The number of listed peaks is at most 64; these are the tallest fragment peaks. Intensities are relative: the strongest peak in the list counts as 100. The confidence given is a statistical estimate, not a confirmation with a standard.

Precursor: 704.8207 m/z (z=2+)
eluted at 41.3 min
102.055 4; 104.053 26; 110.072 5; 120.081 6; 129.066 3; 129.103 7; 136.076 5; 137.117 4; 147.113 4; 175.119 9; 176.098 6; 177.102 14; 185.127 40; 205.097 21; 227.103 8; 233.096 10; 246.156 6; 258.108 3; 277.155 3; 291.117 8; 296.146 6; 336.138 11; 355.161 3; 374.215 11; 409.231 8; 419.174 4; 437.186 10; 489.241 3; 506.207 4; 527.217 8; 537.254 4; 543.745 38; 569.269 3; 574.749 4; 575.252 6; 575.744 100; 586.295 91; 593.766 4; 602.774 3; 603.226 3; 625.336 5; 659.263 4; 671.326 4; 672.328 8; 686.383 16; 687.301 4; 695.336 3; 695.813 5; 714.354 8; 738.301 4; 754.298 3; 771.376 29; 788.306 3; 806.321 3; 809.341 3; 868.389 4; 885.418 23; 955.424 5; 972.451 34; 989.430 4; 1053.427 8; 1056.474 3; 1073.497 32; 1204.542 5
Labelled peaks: y1 (175.119); y2 (246.156); y3 (374.215); y4 (489.241); y5 (586.295); y6 (714.354); y7 (771.376); y8 (885.418); y9 (972.451); y10 (1073.497); y10²⁺ (537.254); y11 (1204.542); y11²⁺ (602.774); b2 (205.097); b3 (336.138); b4 (437.186); y5-NH3 (569.269); y8-NH3 (868.389); y9-NH3 (955.424); y10-NH3 (1056.474); y11-H2O²⁺ (593.766); b4-H2O (419.174); b5-H2O (506.207); b8-NH3 (806.321); a2 (177.102); parent-H2O²⁺ (695.813); internal-MT (233.096); imm(M) (104.053); imm(F) (120.081)
Peptide: GFMTSNGQPDQAR, 0.99
PTMs: none
Error: +4.8 ppm
Intensity explained: 53%
Backbone bonds with an ion: 11 of 12
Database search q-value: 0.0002
Taxon: Drosophila melanogaster
Stretches of unproven order: G1-F2

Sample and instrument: organism=Drosophila melanogaster. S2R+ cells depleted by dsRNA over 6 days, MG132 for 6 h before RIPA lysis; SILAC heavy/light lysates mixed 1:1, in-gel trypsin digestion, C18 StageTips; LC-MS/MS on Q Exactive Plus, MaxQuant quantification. Experimental condition: strain: S2R+; material: cells; silac mix: Hakai knockdown (heavy) vs lacZ control knockdown (light), forward. The digestion used trypsin. Instrument: Q Exactive Plus, HCD.